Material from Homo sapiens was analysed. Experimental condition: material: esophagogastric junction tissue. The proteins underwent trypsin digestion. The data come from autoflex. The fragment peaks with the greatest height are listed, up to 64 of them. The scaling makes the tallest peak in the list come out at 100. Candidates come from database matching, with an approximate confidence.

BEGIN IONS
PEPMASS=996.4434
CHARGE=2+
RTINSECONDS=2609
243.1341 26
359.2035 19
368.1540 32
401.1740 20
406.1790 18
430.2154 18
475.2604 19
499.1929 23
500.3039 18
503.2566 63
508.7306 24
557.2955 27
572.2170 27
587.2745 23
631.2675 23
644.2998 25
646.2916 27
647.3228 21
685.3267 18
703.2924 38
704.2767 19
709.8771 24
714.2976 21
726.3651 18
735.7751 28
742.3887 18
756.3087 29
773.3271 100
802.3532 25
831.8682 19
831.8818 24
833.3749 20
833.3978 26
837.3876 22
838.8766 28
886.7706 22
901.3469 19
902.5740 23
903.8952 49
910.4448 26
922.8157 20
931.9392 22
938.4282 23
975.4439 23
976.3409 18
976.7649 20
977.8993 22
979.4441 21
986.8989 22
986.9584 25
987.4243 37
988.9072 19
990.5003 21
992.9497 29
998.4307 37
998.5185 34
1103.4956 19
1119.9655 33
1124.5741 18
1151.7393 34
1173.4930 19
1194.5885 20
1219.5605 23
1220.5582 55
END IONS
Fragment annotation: nothing assigned
Suggested sequence: unassigned